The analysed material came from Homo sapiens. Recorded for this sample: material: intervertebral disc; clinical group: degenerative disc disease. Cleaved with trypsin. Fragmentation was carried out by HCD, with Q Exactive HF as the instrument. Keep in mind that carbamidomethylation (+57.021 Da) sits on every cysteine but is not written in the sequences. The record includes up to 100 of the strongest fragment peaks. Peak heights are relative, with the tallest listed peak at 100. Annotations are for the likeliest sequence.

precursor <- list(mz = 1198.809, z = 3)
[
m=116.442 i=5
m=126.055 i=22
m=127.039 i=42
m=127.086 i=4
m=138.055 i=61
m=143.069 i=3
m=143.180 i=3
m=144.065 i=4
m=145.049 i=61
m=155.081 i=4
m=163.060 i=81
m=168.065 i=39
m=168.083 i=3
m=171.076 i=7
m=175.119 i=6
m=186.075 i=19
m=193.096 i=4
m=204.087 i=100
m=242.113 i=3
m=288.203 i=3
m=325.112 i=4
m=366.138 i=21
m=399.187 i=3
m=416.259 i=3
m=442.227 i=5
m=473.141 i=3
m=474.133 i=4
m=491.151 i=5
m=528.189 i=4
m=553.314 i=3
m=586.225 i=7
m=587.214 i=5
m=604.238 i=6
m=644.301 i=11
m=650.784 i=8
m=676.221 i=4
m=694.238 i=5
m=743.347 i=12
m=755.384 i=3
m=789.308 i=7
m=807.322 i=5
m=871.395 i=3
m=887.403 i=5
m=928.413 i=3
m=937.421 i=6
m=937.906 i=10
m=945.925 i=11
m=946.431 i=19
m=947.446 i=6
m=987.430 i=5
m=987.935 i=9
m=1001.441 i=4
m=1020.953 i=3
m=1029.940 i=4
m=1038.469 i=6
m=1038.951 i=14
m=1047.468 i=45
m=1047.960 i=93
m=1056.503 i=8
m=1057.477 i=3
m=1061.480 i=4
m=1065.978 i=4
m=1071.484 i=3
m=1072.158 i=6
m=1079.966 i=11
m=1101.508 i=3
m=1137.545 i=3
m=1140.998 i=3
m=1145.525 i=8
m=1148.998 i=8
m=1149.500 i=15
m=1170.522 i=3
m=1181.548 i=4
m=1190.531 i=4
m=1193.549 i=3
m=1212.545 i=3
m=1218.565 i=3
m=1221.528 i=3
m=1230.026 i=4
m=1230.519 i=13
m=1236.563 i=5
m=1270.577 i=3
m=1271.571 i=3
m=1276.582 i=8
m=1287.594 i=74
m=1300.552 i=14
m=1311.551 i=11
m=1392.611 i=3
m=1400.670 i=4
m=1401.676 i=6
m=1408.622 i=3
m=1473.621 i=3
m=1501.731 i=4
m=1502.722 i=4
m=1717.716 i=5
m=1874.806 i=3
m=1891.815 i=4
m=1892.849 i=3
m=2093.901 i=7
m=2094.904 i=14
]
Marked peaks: 204.09 is HexNAc oxonium; 1287.59 is y10; 138.06 is HexNAc fragment oxonium; 1047.47 is Y1^2+; 168.07 is HexNAc-2H2O oxonium; 366.14 is HexHexNAc oxonium; 946.43 is Y0^2+ 13C; 186.08 is HexNAc-H2O oxonium; 1149.50 is Y2^2+ 13C; 2094.90 is Y1 13C; 1230.52 is Y3^2+ 13C; 945.93 is Y0^2+; 644.30 is y10^2+; 1149.00 is Y2^2+; 2093.90 is Y1; 586.23 is b5-H2O; 1401.68 is y11 13C; 175.12 is y1; 604.24 is b5; 587.21 is b5-NH3; 491.15 is b4; 1400.67 is y11; 1061.48 is y8; 1190.53 is y9; 1230.03 is Y3^2+; 144.07 is HexNAc fragment oxonium; 528.19 is Hex2HexNAc oxonium; 1501.73 is y12; 474.13 is b4-NH3; 473.14 is b4-H2O; 1271.57 is y10-NH3 13C; 416.26 is y3; 1270.58 is y10-NH3; 288.20 is y2; 553.31 is y4
Candidate: CN(HexNAc2Hex8)DTIPEDYETHQLR at M+1
Chance of being right: 90%
Modifications: an N-glycan of composition HexNAc2Hex8 on N2
Calculated mass: 3592.4027 Da
Intensity explained: 47%
Backbone bonds with an ion: 9 of 14
From protein: Cartilage oligomeric matrix protein (COMP, P49747)
Location: 741-755
Taxon: Homo sapiens
Measured neutral mass: 3593.405 Da (M+1 peak)